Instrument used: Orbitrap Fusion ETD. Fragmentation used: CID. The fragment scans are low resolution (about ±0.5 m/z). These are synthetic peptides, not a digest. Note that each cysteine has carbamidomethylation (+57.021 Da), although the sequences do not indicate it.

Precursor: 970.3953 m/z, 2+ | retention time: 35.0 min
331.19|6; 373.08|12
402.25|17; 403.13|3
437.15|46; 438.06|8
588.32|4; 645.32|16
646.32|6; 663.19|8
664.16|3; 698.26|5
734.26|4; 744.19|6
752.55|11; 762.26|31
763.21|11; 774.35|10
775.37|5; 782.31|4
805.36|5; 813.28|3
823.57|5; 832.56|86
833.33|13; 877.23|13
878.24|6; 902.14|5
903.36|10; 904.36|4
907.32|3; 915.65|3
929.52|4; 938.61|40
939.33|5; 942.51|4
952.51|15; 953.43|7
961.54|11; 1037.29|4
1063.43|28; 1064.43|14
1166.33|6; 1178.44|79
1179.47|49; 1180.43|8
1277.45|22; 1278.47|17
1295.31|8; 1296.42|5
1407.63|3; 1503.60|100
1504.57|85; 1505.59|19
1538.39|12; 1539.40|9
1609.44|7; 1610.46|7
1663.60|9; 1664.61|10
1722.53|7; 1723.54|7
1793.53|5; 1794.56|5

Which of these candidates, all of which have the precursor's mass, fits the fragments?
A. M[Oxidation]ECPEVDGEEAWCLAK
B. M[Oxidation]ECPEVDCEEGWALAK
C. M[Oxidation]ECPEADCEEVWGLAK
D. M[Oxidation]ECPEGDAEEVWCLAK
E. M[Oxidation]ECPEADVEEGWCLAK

Pick B, M[Oxidation]ECPEVDCEEGWALAK.

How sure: confident, 99%
Peaks accounted for: 331.19: y3 | 402.25: y4 | 403.13: y4 iso1 | 437.15: b3 | 438.06: b3 iso1 | 588.32: y5 | 645.32: y6 | 646.32: y6 iso1 | 663.19: b5 | 664.16: b5 iso1 | 734.26: a6 | 744.19: b6-18 | 752.55: y13^2+ | 762.26: b6 | 763.21: b6 iso1 | 774.35: y7 | 775.37: y7 iso1 | 832.56: y14^2+ | 877.23: b7 | 878.24: b7 iso1 | 903.36: y8 | 904.36: y8 iso1 | 961.54: parent-18^2+ | 1037.29: b8 | 1063.43: y9 | 1064.43: y9 iso1 | 1166.33: b9 | 1178.44: y10 | 1179.47: y10 iso1 | 1277.45: y11 | 1278.47: y11 iso1 | 1295.31: b10 | 1296.42: b10 iso1 | 1503.60: y13 | 1504.57: y13 iso1 | 1538.39: b12 | 1539.40: b12 iso1 | 1609.44: b13 | 1610.46: b13 iso1 | 1663.60: y14 | 1664.61: y14 iso1 | 1722.53: b14 | 1723.54: b14 iso1 | 1793.53: b15 | 1794.56: b15 iso1